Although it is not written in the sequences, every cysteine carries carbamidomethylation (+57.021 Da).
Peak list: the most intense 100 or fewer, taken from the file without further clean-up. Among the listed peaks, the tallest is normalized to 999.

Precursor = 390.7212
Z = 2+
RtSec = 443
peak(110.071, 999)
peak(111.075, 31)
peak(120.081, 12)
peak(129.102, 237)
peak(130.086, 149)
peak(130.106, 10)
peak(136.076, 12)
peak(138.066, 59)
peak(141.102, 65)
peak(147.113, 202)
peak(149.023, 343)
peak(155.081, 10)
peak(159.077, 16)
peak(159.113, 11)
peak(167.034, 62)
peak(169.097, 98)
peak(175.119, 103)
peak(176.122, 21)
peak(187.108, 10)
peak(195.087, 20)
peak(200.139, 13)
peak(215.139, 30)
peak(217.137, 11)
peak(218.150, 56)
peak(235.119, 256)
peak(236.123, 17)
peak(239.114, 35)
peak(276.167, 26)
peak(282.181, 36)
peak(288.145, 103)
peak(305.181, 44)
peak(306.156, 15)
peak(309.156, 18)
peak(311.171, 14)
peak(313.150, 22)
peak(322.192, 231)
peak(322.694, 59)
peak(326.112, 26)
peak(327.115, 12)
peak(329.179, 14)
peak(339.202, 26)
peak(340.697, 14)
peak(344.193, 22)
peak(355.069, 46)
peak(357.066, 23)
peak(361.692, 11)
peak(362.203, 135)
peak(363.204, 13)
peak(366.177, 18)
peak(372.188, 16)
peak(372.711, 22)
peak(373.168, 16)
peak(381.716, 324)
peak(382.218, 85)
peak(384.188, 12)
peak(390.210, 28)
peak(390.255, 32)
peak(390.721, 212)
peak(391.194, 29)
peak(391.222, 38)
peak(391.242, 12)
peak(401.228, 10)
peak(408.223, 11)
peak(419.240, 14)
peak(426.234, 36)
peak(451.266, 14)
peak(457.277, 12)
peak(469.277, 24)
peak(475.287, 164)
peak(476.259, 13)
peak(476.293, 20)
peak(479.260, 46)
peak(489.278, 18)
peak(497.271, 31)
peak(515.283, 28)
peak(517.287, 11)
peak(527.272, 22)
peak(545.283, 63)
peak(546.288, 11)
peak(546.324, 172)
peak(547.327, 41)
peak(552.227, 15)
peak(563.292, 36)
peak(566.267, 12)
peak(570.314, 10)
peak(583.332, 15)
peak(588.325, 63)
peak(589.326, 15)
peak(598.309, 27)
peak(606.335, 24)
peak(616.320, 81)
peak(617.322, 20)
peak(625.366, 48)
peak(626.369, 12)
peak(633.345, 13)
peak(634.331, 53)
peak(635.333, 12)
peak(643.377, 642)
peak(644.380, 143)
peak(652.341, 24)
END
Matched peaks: 110.071 is immonium H | 643.377 is y7 | 381.716 is precursor-H2O 2+ | 235.119 is b2 | 129.102 is y1-H2O | 322.192 is y7 2+ | 390.721 is precursor 2+ | 147.113 is y1 | 546.324 is y6 | 475.287 is y5 | 130.086 is y1-NH3 | 644.380 is y7 isotope | 362.203 is y4 | 288.145 is b3-H2O | 169.097 is internal PA | 382.218 is precursor-H2O 2+ isotope | 616.320 is b7-H2O | 141.102 is internal PA-CO | 545.283 is b6-H2O | 322.694 is y7 2+ isotope | 218.150 is y2 | 634.331 is b7 | 625.366 is y7-H2O | 305.181 is y3 | 547.327 is y6 isotope | 391.222 is precursor 2+ isotope | 282.181 is internal PAI | 563.292 is b6 | 426.234 is internal PAIGS | 497.271 is internal PAIGSA | 111.075 is immonium H isotope | 339.202 is internal PAIG | 606.335 is a7 | 344.193 is y4-H2O | 476.293 is y5 isotope | 617.322 is b7-H2O isotope | 236.123 is b2 isotope | 159.077 is internal SA | 306.156 is b3 | 419.240 is b4 | 329.179 is internal AIGS | 363.204 is y4 isotope | 200.139 is y2-H2O | 476.259 is b5 | 457.277 is y5-H2O | 626.369 is y7-H2O isotope | 635.333 is b7 isotope | 391.242 is a4 | 546.288 is b6-H2O isotope | 401.228 is b4-H2O | 130.106 is y1-H2O isotope
Likeliest peptide: HPAIGSAK, 0.99
Calculated monoisotopic mass: 779.4290 Da
Mass error: -1.5 ppm
Intensity explained: 78%
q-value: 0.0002
Protein: Ammonium-dependent carbamoyl phosphate synthetase (A0A0F7SR08)
Protein positions: 2137-2144
Measured neutral mass: 779.428 Da
Order taken from the database: none

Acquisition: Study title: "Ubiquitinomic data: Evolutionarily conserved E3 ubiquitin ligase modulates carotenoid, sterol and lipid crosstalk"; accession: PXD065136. The sample comes from Phaffia rhodozyma. Sample details: strain: CBS 6938; material: cells; time: 12 h culture; extract: K-ε-GG ubiquitin remnant peptide enrichment. Proteins were proteolysed with trypsin. These are HCD spectra acquired on Q Exactive HF-X.